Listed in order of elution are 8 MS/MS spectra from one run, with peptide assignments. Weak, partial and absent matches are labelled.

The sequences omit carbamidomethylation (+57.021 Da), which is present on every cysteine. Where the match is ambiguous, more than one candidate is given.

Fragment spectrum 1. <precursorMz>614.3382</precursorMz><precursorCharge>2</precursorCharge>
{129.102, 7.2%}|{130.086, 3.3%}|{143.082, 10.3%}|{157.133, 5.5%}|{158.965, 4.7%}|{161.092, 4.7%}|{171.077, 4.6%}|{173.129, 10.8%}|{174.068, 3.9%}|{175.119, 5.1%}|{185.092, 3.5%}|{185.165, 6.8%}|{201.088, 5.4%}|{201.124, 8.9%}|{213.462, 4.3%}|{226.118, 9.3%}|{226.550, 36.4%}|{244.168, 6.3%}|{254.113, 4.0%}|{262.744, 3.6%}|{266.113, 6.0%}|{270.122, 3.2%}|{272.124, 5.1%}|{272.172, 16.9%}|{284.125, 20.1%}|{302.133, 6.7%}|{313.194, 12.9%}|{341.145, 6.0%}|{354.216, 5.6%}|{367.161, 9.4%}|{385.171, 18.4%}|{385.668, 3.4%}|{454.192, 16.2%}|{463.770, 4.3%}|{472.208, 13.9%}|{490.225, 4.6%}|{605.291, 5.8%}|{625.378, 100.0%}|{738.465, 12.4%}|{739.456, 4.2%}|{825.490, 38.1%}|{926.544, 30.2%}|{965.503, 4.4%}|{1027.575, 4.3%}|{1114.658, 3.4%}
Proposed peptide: [Acetyl]-ASTTSLPQKPR
Probability: 0.99
Other contenders: none
Calculated monoisotopic mass: 1226.6619 Da | Error: -0.0 ppm | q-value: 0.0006 | Neutral mass: 1226.662 Da
Fragment annotation:
{129.102, 7.2%} "unassigned"|{130.086, 3.3%} "unassigned"|{143.082, 10.3%} "unassigned"|{157.133, 5.5%} "unassigned"|{158.965, 4.7%} "unassigned"|{161.092, 4.7%} "unassigned"|{171.077, 4.6%} "unassigned"|{173.129, 10.8%} "internal SL-CO"|{174.068, 3.9%} "unassigned"|{175.119, 5.1%} "y1"|{185.092, 3.5%} "unassigned"|{185.165, 6.8%} "unassigned"|{201.088, 5.4%} "b2"|{201.124, 8.9%} "internal SL"|{213.462, 4.3%} "unassigned"|{226.118, 9.3%} "internal PQ"|{226.550, 36.4%} "unassigned"|{244.168, 6.3%} "unassigned"|{254.113, 4.0%} "unassigned"|{262.744, 3.6%} "unassigned"|{266.113, 6.0%} "unassigned"|{270.122, 3.2%} "unassigned"|{272.124, 5.1%} "unassigned"|{272.172, 16.9%} "y2"|{284.125, 20.1%} "b3-H2O"|{302.133, 6.7%} "b3"|{313.194, 12.9%} "y5++"|{341.145, 6.0%} "unassigned"|{354.216, 5.6%} "internal PQK"|{367.161, 9.4%} "unassigned"|{385.171, 18.4%} "b4-H2O"|{385.668, 3.4%} "unassigned"|{454.192, 16.2%} "unassigned"|{463.770, 4.3%} "y8++"|{472.208, 13.9%} "b5-H2O"|{490.225, 4.6%} "unassigned"|{605.291, 5.8%} "unassigned"|{625.378, 100.0%} "y5"|{738.465, 12.4%} "y6"|{739.456, 4.2%} "unassigned"|{825.490, 38.1%} "y7"|{926.544, 30.2%} "y8"|{965.503, 4.4%} "unassigned"|{1027.575, 4.3%} "y9"|{1114.658, 3.4%} "unassigned"

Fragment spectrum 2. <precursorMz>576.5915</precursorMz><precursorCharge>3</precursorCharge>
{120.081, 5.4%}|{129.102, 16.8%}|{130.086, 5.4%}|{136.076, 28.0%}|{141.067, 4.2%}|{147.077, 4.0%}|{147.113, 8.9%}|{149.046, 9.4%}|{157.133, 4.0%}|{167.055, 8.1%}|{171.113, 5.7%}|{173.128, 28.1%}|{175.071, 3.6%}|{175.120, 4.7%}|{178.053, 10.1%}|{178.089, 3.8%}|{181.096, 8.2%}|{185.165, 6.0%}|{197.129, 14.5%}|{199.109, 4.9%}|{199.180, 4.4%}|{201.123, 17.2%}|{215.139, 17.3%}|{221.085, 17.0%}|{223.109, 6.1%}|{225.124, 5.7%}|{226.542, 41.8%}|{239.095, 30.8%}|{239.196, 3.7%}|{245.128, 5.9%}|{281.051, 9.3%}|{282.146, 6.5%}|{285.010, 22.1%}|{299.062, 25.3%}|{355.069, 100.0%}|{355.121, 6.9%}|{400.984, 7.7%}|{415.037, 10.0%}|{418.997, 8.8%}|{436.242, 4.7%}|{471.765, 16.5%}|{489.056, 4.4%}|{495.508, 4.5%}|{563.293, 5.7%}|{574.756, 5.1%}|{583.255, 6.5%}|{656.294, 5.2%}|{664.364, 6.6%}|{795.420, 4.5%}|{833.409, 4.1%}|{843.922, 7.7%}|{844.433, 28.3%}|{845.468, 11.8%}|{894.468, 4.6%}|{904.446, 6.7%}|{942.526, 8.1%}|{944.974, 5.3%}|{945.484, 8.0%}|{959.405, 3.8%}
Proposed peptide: ELSSYDEAHIFCEK
Probability: 0.90
Other contenders: none
Calculated monoisotopic mass: 1726.7509 Da | Error: +1.1 ppm | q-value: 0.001 | Neutral mass: 1726.753 Da
Fragment annotation:
{120.081, 5.4%} "Imm-F"|{129.102, 16.8%} "y1-H2O"|{130.086, 5.4%} "y1-NH3"|{136.076, 28.0%} "Imm-Y"|{141.067, 4.2%} "unassigned"|{147.077, 4.0%} "unassigned"|{147.113, 8.9%} "y1"|{149.046, 9.4%} "unassigned"|{157.133, 4.0%} "unassigned"|{167.055, 8.1%} "unassigned"|{171.113, 5.7%} "unassigned"|{173.128, 28.1%} "unassigned"|{175.071, 3.6%} "unassigned"|{175.120, 4.7%} "unassigned"|{178.053, 10.1%} "unassigned"|{178.089, 3.8%} "unassigned"|{181.096, 8.2%} "unassigned"|{185.165, 6.0%} "unassigned"|{197.129, 14.5%} "unassigned"|{199.109, 4.9%} "unassigned"|{199.180, 4.4%} "unassigned"|{201.123, 17.2%} "unassigned"|{215.139, 17.3%} "a2"|{221.085, 17.0%} "unassigned"|{223.109, 6.1%} "unassigned"|{225.124, 5.7%} "b2-H2O"|{226.542, 41.8%} "unassigned"|{239.095, 30.8%} "unassigned"|{239.196, 3.7%} "unassigned"|{245.128, 5.9%} "unassigned"|{281.051, 9.3%} "unassigned"|{282.146, 6.5%} "unassigned"|{285.010, 22.1%} "unassigned"|{299.062, 25.3%} "unassigned"|{355.069, 100.0%} "unassigned"|{355.121, 6.9%} "unassigned"|{400.984, 7.7%} "unassigned"|{415.037, 10.0%} "unassigned"|{418.997, 8.8%} "unassigned"|{436.242, 4.7%} "unassigned"|{471.765, 16.5%} "unassigned"|{489.056, 4.4%} "unassigned"|{495.508, 4.5%} "unassigned"|{563.293, 5.7%} "unassigned"|{574.756, 5.1%} "y9++"|{583.255, 6.5%} "y4"|{656.294, 5.2%} "y10++"|{664.364, 6.6%} "unassigned"|{795.420, 4.5%} "unassigned"|{833.409, 4.1%} "y6"|{843.922, 7.7%} "unassigned"|{844.433, 28.3%} "unassigned"|{845.468, 11.8%} "unassigned"|{894.468, 4.6%} "unassigned"|{904.446, 6.7%} "y7"|{942.526, 8.1%} "unassigned"|{944.974, 5.3%} "unassigned"|{945.484, 8.0%} "unassigned"|{959.405, 3.8%} "unassigned"

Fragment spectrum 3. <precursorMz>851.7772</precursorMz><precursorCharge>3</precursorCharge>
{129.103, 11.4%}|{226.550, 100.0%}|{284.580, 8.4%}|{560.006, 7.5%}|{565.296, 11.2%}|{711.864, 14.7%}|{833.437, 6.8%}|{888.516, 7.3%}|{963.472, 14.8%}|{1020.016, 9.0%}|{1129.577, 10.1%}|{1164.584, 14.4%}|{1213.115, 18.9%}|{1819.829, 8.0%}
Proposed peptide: KPAAFISTISDERGQELLYAGMR
Probability: 0.60
Other contenders: none
Neutral mass: 2552.310 Da
Fragment annotation:
{129.103, 11.4%} "unassigned"|{226.550, 100.0%} "unassigned"|{284.580, 8.4%} "unassigned"|{560.006, 7.5%} "unassigned"|{565.296, 11.2%} "unassigned"|{711.864, 14.7%} "y12++"|{833.437, 6.8%} "unassigned"|{888.516, 7.3%} "unassigned"|{963.472, 14.8%} "y17++"|{1020.016, 9.0%} "y18++"|{1129.577, 10.1%} "unassigned"|{1164.584, 14.4%} "y21++"|{1213.115, 18.9%} "y22++"|{1819.829, 8.0%} "unassigned"

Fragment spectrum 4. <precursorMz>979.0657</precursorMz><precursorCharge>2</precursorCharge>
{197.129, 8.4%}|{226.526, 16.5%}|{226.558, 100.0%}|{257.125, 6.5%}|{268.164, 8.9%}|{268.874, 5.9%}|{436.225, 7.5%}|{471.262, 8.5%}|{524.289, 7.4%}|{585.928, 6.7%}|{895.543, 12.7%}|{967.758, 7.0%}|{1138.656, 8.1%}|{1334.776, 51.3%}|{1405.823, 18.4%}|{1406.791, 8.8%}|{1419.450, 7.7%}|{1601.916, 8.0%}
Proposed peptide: VAANPVAPVGSVPLLTPAQR
Probability: 0.90
Other contenders: none
Calculated monoisotopic mass: 1956.1156 Da | Error: +0.6 ppm | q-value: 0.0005 | Neutral mass: 1956.117 Da
Fragment annotation:
{197.129, 8.4%} "unassigned"|{226.526, 16.5%} "unassigned"|{226.558, 100.0%} "unassigned"|{257.125, 6.5%} "internal AAN"|{268.164, 8.9%} "internal PVA"|{268.874, 5.9%} "unassigned"|{436.225, 7.5%} "b5-NH3"|{471.262, 8.5%} "y4"|{524.289, 7.4%} "unassigned"|{585.928, 6.7%} "unassigned"|{895.543, 12.7%} "y8"|{967.758, 7.0%} "unassigned"|{1138.656, 8.1%} "y11"|{1334.776, 51.3%} "y13"|{1405.823, 18.4%} "y14"|{1406.791, 8.8%} "unassigned"|{1419.450, 7.7%} "unassigned"|{1601.916, 8.0%} "y16"

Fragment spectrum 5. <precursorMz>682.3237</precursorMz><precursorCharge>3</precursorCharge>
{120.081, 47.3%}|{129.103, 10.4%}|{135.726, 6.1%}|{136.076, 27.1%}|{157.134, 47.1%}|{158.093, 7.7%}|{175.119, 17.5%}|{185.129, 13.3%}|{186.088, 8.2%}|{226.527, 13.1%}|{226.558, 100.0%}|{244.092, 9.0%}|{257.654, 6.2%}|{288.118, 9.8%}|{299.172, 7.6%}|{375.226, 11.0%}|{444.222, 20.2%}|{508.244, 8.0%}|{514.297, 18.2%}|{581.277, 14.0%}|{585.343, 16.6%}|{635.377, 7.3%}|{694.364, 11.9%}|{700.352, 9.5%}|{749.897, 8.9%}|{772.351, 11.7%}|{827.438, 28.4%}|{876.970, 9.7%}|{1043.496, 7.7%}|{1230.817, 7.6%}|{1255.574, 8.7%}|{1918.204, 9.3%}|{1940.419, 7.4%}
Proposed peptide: ALNADQLEM[Oxidation]WYLHGPDR
Probability: 0.90
Other contenders: none
Calculated monoisotopic mass: 2043.9473 Da | Error: +1.0 ppm | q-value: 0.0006 | Neutral mass: 2043.949 Da
Fragment annotation:
{120.081, 47.3%} "unassigned"|{129.103, 10.4%} "unassigned"|{135.726, 6.1%} "unassigned"|{136.076, 27.1%} "Imm-Y"|{157.134, 47.1%} "a2"|{158.093, 7.7%} "y1-NH3"|{175.119, 17.5%} "y1"|{185.129, 13.3%} "b2"|{186.088, 8.2%} "unassigned"|{226.527, 13.1%} "unassigned"|{226.558, 100.0%} "unassigned"|{244.092, 9.0%} "unassigned"|{257.654, 6.2%} "unassigned"|{288.118, 9.8%} "unassigned"|{299.172, 7.6%} "b3"|{375.226, 11.0%} "unassigned"|{444.222, 20.2%} "y4"|{508.244, 8.0%} "unassigned"|{514.297, 18.2%} "unassigned"|{581.277, 14.0%} "y5"|{585.343, 16.6%} "unassigned"|{635.377, 7.3%} "unassigned"|{694.364, 11.9%} "y6"|{700.352, 9.5%} "unassigned"|{749.897, 8.9%} "unassigned"|{772.351, 11.7%} "y12-NH3++"|{827.438, 28.4%} "unassigned"|{876.970, 9.7%} "unassigned"|{1043.496, 7.7%} "unassigned"|{1230.817, 7.6%} "unassigned"|{1255.574, 8.7%} "unassigned"|{1918.204, 9.3%} "unassigned"|{1940.419, 7.4%} "unassigned"

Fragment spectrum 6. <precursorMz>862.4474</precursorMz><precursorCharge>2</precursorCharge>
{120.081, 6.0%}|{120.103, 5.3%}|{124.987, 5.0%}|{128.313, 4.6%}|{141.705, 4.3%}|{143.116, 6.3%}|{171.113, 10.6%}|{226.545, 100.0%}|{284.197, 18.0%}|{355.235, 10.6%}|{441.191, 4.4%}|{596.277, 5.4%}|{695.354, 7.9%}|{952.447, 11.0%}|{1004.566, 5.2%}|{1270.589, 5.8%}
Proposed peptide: AVLAVNGFAADGNMFVK
Probability: 0.90
Other contenders: none
Calculated monoisotopic mass: 1722.8763 Da | Error: +2.3 ppm | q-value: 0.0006 | Neutral mass: 1722.880 Da
Fragment annotation:
{120.081, 6.0%} "Imm-F"|{120.103, 5.3%} "unassigned"|{124.987, 5.0%} "unassigned"|{128.313, 4.6%} "unassigned"|{141.705, 4.3%} "unassigned"|{143.116, 6.3%} "a2"|{171.113, 10.6%} "b2"|{226.545, 100.0%} "unassigned"|{284.197, 18.0%} "b3"|{355.235, 10.6%} "b4"|{441.191, 4.4%} "unassigned"|{596.277, 5.4%} "unassigned"|{695.354, 7.9%} "y6"|{952.447, 11.0%} "y9"|{1004.566, 5.2%} "unassigned"|{1270.589, 5.8%} "y12"

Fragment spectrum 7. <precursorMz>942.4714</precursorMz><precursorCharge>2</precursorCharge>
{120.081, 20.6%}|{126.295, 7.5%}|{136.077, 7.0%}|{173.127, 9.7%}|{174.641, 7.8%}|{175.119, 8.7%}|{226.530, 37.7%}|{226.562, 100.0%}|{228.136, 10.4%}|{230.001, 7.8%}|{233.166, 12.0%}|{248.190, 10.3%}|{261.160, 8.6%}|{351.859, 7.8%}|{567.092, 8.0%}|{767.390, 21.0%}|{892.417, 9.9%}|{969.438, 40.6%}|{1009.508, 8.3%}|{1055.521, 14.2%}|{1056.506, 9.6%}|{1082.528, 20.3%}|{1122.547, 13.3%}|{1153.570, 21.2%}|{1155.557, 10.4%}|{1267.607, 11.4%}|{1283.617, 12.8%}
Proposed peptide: LFEGGLNAISDGLQYMR
Probability: 0.90
Other contenders: none
Calculated monoisotopic mass: 1882.9247 Da | Error: +1.9 ppm | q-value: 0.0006 | Neutral mass: 1882.928 Da
Fragment annotation:
{120.081, 20.6%} "Imm-F"|{126.295, 7.5%} "unassigned"|{136.077, 7.0%} "Imm-Y"|{173.127, 9.7%} "unassigned"|{174.641, 7.8%} "unassigned"|{175.119, 8.7%} "y1"|{226.530, 37.7%} "unassigned"|{226.562, 100.0%} "unassigned"|{228.136, 10.4%} "internal GGL"|{230.001, 7.8%} "unassigned"|{233.166, 12.0%} "a2"|{248.190, 10.3%} "unassigned"|{261.160, 8.6%} "b2"|{351.859, 7.8%} "unassigned"|{567.092, 8.0%} "unassigned"|{767.390, 21.0%} "y6"|{892.417, 9.9%} "unassigned"|{969.438, 40.6%} "y8"|{1009.508, 8.3%} "unassigned"|{1055.521, 14.2%} "unassigned"|{1056.506, 9.6%} "unassigned"|{1082.528, 20.3%} "y9"|{1122.547, 13.3%} "unassigned"|{1153.570, 21.2%} "y10"|{1155.557, 10.4%} "unassigned"|{1267.607, 11.4%} "y11"|{1283.617, 12.8%} "unassigned"

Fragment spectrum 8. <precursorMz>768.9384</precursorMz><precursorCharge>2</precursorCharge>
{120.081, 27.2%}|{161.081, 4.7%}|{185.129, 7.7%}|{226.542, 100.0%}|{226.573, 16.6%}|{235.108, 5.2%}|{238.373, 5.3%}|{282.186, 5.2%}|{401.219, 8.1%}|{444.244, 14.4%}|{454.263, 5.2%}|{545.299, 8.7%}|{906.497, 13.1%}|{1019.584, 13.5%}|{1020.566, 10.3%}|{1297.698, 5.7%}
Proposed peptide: LAFSVIFTITPEAK
Probability: 0.90
Other contenders: none
Calculated monoisotopic mass: 1535.8599 Da | Error: +1.5 ppm | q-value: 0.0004 | Neutral mass: 1535.862 Da
Fragment annotation:
{120.081, 27.2%} "Imm-F"|{161.081, 4.7%} "unassigned"|{185.129, 7.7%} "b2"|{226.542, 100.0%} "unassigned"|{226.573, 16.6%} "unassigned"|{235.108, 5.2%} "unassigned"|{238.373, 5.3%} "unassigned"|{282.186, 5.2%} "unassigned"|{401.219, 8.1%} "b4-H2O"|{444.244, 14.4%} "y4"|{454.263, 5.2%} "unassigned"|{545.299, 8.7%} "y5"|{906.497, 13.1%} "y8"|{1019.584, 13.5%} "y9"|{1020.566, 10.3%} "unassigned"|{1297.698, 5.7%} "unassigned"

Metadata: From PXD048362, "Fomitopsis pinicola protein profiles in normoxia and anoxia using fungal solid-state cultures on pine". In terms of species, the sample is from Fomitopsis pinicola. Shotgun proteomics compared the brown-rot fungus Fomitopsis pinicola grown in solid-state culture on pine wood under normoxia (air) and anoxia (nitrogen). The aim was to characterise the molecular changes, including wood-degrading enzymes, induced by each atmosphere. Proteins were proteolysed with trypsin. Instrument: Orbitrap Exploris 480.